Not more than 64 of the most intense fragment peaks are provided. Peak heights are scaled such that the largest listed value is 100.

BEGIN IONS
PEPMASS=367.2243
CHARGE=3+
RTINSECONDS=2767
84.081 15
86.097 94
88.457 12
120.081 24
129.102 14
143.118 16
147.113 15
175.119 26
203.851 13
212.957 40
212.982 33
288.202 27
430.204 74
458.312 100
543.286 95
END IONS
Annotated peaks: y1 = 175.119 | y2 = 288.202 | y4 = 458.312 | b4 = 430.204 | b5 = 543.286 | imm(L/I) = 86.097
Candidate: SRADLVGLLR, probability 99%
Formula: C47H86N16O14; Calculated mass: 1098.6509 Da; Mass error: +0.1 ppm; Matched intensity: 70%; Organism: Bos taurus; Stretches of unproven order: S1-D4, G7-L8

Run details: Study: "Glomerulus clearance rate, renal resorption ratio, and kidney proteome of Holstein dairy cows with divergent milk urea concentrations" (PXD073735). Source organism: Bos taurus. Recorded for this sample: strain: German Holstein; material: kidney cortex and medulla; medium: total mixed ration, 15% crude protein. Protease used: trypsin. Acquisition was done on Q Exactive HF.